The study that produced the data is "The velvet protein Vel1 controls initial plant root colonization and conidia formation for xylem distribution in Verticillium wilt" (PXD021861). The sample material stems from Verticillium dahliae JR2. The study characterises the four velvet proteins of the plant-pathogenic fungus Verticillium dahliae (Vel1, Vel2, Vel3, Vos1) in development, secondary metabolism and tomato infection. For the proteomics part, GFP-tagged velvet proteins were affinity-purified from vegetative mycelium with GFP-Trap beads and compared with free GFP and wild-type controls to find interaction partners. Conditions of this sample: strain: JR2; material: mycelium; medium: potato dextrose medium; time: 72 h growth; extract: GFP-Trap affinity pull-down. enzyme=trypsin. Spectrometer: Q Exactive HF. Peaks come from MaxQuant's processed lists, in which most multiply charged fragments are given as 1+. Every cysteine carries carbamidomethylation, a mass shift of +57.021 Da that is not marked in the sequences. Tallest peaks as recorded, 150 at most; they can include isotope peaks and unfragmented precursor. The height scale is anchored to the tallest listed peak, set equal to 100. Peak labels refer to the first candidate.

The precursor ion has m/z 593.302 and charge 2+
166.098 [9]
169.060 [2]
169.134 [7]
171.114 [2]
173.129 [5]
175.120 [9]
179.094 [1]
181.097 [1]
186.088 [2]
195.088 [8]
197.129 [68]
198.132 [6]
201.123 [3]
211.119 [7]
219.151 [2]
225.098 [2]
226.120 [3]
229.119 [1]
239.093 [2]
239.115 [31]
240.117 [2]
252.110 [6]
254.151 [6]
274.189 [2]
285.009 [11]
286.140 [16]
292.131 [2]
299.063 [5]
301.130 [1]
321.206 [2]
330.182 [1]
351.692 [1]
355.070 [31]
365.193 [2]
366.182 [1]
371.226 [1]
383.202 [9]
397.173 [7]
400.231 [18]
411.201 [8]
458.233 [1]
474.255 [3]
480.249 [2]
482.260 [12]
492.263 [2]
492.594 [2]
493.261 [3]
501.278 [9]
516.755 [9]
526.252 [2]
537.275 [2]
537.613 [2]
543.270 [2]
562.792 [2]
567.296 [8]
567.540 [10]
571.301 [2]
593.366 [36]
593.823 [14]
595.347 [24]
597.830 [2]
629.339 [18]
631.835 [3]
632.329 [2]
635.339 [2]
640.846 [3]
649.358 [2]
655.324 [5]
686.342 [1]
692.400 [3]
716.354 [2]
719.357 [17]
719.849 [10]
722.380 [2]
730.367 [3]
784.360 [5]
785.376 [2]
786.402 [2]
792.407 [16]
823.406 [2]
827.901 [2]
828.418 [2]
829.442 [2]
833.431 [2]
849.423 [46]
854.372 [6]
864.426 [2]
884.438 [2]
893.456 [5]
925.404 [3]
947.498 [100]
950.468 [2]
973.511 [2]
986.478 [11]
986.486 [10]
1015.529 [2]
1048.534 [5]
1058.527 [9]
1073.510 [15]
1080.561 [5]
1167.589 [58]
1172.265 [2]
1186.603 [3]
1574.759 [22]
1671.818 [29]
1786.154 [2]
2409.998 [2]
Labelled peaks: y(1) at 175.120 | y(4) at 480.249 | y(6) at 722.380 | y(8) at 947.498 | y(8)++ at 474.255 | y(9) at 1048.534 | b(2) at 239.115 | y(7)-NH3 at 833.431 | a(2) at 211.119 | b(2) isotope at 240.117
Assignment: HTPQEIFSAR
Conf.: strong
Calculated monoisotopic mass: 1184.5938 Da | Cleavages seen: 5 of 9 | Precursor neutral mass: 1184.589 Da | Order not shown by the fragments: P3-Q4, E5-I6, F7-A9